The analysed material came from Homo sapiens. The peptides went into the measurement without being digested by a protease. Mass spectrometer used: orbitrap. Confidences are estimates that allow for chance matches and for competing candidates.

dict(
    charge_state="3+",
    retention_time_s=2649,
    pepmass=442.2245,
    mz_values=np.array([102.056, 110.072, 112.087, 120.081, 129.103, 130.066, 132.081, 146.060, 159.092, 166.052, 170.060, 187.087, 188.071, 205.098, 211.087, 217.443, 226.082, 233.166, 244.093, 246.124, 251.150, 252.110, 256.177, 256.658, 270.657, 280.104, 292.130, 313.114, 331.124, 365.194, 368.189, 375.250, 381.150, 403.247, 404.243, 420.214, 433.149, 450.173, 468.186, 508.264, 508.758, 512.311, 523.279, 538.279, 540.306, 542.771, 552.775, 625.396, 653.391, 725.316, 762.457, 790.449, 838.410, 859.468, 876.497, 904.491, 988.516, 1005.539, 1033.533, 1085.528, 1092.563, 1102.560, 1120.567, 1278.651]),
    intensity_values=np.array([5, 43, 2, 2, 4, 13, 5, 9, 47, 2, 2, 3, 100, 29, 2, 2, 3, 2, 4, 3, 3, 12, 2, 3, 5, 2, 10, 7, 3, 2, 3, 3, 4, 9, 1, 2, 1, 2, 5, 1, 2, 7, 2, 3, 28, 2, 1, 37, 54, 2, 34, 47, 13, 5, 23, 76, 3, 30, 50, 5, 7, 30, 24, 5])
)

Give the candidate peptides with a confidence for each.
{"RVFHIHNESW": "99%"}

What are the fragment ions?
m/z 205.098: y_1 +W
m/z 292.130: y_2 +S
m/z 256.177: b_2 +RV
m/z 403.247: b_3 +F
m/z 540.306: b_4 +H
m/z 270.657: b_4 2+
m/z 653.391: b_5 +I
m/z 790.449: b_6 +H
m/z 904.491: b_7 +N
m/z 1033.533: b_8 +E
m/z 1120.567: b_9 +S
m/z 187.087: y_1-H2O
m/z 523.279: b_4-NH3
m/z 508.264: b_8-H2O 2+
m/z 508.758: b_8-NH3 2+
m/z 1102.560: b_9-H2O
m/z 375.250: a_3
m/z 512.311: a_4
m/z 625.396: a_5
m/z 762.457: a_6
m/z 876.497: a_7
m/z 1005.539: a_8
m/z 226.082: internal NE-H2O
m/z 244.093: internal NE
m/z 251.150: internal HI
m/z 252.110: internal HN
m/z 313.114: internal NES-H2O
m/z 331.124: internal NES
m/z 365.194: internal IHN
m/z 381.150: internal HNE
m/z 468.186: internal HNES
m/z 102.056: immonium E
m/z 110.072: immonium H
m/z 112.087: immonium R-NH3
m/z 120.081: immonium F
m/z 159.092: immonium W

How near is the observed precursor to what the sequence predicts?
From the calculated m/z, 442.2230, an error of +3.3 ppm follows.

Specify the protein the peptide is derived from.
Attractin (ATRN, O75882), residues 422 to 431.

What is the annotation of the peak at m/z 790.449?
The peak at m/z 790.449 is b_6: the first 6 residues (RVFHIH), charge 1+.

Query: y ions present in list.
y1 and y2.